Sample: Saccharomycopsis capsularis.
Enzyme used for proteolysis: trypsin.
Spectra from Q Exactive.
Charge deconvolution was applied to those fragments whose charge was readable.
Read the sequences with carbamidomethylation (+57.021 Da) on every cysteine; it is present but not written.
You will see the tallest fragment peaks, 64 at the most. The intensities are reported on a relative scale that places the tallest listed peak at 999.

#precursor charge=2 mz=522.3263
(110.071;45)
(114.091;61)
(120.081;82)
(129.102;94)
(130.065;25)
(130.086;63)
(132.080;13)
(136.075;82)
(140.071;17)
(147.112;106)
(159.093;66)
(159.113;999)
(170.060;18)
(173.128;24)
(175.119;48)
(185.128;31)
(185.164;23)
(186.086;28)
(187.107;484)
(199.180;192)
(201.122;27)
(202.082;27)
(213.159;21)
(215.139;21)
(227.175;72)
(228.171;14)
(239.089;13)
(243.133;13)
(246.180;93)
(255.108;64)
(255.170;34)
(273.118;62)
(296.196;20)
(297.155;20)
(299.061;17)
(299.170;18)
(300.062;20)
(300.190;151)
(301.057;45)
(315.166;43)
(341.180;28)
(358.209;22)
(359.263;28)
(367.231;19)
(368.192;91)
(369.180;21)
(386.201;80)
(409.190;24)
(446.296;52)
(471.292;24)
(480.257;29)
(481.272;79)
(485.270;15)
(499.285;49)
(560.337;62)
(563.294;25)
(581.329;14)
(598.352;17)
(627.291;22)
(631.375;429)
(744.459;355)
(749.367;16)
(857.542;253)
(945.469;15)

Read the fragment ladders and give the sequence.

The precursor m/z of 522.3263 at charge 2+ translates to a neutral mass of 1042.638 Da.

y series, C-terminal end first, starting from the mass of water plus a proton (19.018):
y1 147.112: +128.094 = K
y2 246.180: +99.068 = V
y3 359.263: +113.083 = L/I
y4 446.296: +87.033 = S
y5 560.337: +114.041 = N
y6 631.375: +71.038 = A
y7 744.459: +113.084 = L/I
y8 857.542: +113.083 = L/I
From the final y ion to the whole peptide (MH+): 186.10 = perhaps S + V (order unknown)

b-ion ladder, read starting at the N-terminus, from a single proton (1.007):
b2 187.107: +186.100 = perhaps S + V (order unknown)
b3 300.190: +113.083 = L/I
b 598.352: +298.162 = a gap, not read here

Sequence with mass gaps: [186.100]LLANSLVK. Each L may be isoleucine.

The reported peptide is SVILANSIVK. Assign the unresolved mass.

SV weighs 186.100, for the gap of 186.100.
Calculated mass 1042.639 Da; observed 1042.638 Da.

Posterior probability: 0.99
Annotated peaks: 147.112 y1 | 246.180 y2 | 359.263 y3 | 446.296 y4 | 560.337 y5 | 631.375 y6 | 744.459 y7 | 857.542 y8 | 187.107 b2 | 300.190 b3 | 598.352 b6 | 129.102 y1-H2O | 130.086 y1-NH3 | 228.171 y2-H2O | 581.329 b6-NH3 | 159.113 a2 | 173.128 internal-SI-CO | 185.128 internal-LA | 185.164 internal-VI-CO | 186.086 internal-AN | 199.180 internal-IL-CO | 201.122 internal-SI | 202.082 internal-NS | 213.159 internal-VI | 227.175 internal-IL | 255.108 internal-ANS-H2O | 273.118 internal-ANS | 297.155 internal-NSI-H2O | 299.170 internal-LAN | 315.166 internal-NSI | 386.201 internal-LANS